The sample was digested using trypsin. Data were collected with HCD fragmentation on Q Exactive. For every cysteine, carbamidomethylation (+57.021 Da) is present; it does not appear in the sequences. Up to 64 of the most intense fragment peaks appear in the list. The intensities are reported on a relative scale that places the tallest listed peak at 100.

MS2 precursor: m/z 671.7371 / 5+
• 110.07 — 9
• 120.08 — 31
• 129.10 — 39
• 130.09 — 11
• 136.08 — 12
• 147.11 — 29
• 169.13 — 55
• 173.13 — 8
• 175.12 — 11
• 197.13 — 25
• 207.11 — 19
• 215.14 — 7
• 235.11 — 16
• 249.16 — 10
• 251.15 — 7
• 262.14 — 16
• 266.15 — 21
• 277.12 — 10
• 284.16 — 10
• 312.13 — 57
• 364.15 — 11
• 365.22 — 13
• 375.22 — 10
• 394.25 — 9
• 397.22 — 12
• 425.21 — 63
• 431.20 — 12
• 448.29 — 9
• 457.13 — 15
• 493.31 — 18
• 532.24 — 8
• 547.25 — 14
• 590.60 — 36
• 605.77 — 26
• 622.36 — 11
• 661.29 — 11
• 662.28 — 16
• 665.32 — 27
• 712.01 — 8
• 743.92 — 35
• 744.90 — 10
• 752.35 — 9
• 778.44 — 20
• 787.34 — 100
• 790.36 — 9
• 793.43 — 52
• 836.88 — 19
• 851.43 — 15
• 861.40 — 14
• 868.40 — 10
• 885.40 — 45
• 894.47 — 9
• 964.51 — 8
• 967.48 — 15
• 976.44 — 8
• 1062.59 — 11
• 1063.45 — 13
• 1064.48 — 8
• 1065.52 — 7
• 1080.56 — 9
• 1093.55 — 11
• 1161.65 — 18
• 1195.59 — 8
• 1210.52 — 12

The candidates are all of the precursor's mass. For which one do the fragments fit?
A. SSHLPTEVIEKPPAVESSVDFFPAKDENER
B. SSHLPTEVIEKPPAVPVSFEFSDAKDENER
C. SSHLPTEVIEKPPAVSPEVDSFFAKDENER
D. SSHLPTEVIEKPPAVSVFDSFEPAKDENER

Final answer: B, SSHLPTEVIEKPPAVPVSFEFSDAKDENER. Per candidate, the matched b and y ions number 16 for A, 22 for B, 16 for C and 16 for D.

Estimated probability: 99%
Peak assignments: 110.07 imm. H, 120.08 imm. F, 169.13 internal VP-CO, 175.12 y1, 197.13 internal VP, 207.11 internal SF-CO, 235.11 internal SF, 251.15 internal HL, 266.15 internal PPA, 277.12 internal FE, 284.16 internal PVS, 312.13 b3, 364.15 internal SFE, 365.22 internal PPAV, 394.25 internal KPPA, 397.22 a4, 425.21 b4, 431.20 y7²⁺, 532.24 y9²⁺, 547.25 y4, 590.60 y15³⁺, 605.77 y10²⁺, 661.29 y11-H2O²⁺, 662.28 y5, 712.01 y19³⁺, 752.35 b7, 787.34 y13²⁺, 790.36 y6, 793.43 b15²⁺, 836.88 y14²⁺, 851.43 b8, 861.40 y7, 885.40 y15²⁺, 964.51 b9, 976.44 y8, 1093.55 b10, 1210.52 y10